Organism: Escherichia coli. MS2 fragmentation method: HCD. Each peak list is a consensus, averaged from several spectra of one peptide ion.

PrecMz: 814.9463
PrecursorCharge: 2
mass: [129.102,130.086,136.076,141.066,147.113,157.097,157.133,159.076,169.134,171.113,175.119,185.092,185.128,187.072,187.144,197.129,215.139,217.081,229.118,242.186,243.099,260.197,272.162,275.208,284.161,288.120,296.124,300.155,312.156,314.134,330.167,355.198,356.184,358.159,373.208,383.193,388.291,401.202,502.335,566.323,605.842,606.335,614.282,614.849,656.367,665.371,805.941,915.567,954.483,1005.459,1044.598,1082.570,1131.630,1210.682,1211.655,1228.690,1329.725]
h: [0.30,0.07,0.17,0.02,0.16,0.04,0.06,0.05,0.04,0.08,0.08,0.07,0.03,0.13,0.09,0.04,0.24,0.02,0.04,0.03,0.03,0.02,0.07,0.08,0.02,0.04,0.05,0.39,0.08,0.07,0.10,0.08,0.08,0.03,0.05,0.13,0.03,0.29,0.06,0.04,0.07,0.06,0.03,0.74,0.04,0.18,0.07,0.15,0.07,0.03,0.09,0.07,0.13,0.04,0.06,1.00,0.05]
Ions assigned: 147.113 -> y1, 275.208 -> y2, 388.291 -> y3, 502.335 -> y4, 915.567 -> y8, 1044.598 -> y9, 1131.630 -> y10, 566.323 -> y10^2, 1228.690 -> y11, 614.849 -> y11^2, 1329.725 -> y12, 665.371 -> y12^2, 187.072 -> b2, 300.155 -> b3, 401.202 -> b4, 129.102 -> y1-18, 130.086 -> y1-17, 1210.682 -> y11-18, 1211.655 -> y11-17, 605.842 -> y11-18^2, 606.335 -> y11-17^2, 656.367 -> y12-18^2, 383.193 -> b4-18, 159.076 -> a2, 272.162 -> a3, 373.208 -> a4, 805.941 -> p-18^2, 157.097 -> internal PS-28, 185.092 -> internal PS, 187.144 -> internal LT-28, 197.129 -> internal LT-18, 215.139 -> internal LT, 217.081 -> internal SE, 229.118 -> internal DL, 242.186 -> internal LK, 296.124 -> internal PSE-18, 312.156 -> internal DLT-18, 314.134 -> internal PSE, 330.167 -> internal DLT, 614.282 -> internal PSETAQ
Sequence: ADLTPSETAQLNLKK
P(correct): 0.99
Other possibilities: none found
PTMs: none; Monoisotopic mass: 1627.8781 Da; Bonds covered: 10 of 14; Protein: Phosphoenolpyruvate-protein phosphotransferase (ptsI, P08839); Residues: 161-175; Taxon: Escherichia coli